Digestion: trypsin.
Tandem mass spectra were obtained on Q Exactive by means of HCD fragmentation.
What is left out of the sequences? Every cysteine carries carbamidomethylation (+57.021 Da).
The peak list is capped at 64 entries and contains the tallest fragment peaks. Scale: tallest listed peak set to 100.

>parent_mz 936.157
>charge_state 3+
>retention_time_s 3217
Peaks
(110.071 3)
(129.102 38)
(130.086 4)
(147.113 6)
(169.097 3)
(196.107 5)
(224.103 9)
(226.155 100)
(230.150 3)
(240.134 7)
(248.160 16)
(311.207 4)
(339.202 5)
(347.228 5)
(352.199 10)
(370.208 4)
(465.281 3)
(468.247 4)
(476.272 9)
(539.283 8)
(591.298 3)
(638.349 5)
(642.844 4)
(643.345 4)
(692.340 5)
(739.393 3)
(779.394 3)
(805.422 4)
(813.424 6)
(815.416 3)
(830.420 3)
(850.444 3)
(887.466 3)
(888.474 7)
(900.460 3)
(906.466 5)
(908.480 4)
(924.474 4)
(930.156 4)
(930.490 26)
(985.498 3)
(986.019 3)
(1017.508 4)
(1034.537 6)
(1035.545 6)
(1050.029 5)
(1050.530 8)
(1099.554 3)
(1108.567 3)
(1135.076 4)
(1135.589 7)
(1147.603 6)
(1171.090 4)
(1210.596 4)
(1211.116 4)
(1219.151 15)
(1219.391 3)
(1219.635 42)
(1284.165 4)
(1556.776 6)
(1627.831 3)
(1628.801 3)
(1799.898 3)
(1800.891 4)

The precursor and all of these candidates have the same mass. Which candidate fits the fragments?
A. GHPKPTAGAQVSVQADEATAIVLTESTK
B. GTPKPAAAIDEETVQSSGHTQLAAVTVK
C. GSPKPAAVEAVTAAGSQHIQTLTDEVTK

Option C. b and y ions with a match: 2 for A, 2 for B and 24 for C.

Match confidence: 99%
Ion assignments:
  147.113 y1
  248.160 y2
  347.228 y3
  476.272 y4
  591.298 y5
  692.340 y6
  805.422 y7
  906.466 y8
  1034.537 y9
  1147.603 y10
  642.844 y11²⁺
  1556.776 y14
  1627.831 y15
  1799.898 y17
  900.460 y17²⁺
  985.498 y19²⁺
  1050.029 y20²⁺
  1099.554 y21²⁺
  1135.076 y22²⁺
  1219.151 y24²⁺
  370.208 b4
  908.480 b10
  830.420 b18²⁺
  1108.567 b23²⁺
  129.102 y1-H2O
  130.086 y1-NH3
  230.150 y2-H2O
  888.474 y8-H2O
  1017.508 y9-NH3
  1210.596 y24-NH3²⁺
  224.103 b3-H2O
  352.199 b4-H2O
  930.156 parent-H2O³⁺
  930.490 parent-NH3³⁺
  169.097 internal PA
  226.155 internal PK
  240.134 internal PAA
  339.202 internal PAAV
  465.281 internal PKPAA
  539.283 internal PAAVEA
  110.071 H immonium
  643.345 y11²⁺ 13C
  1035.545 y9 13C
  1050.530 y20²⁺ 13C
  1800.891 y17 13C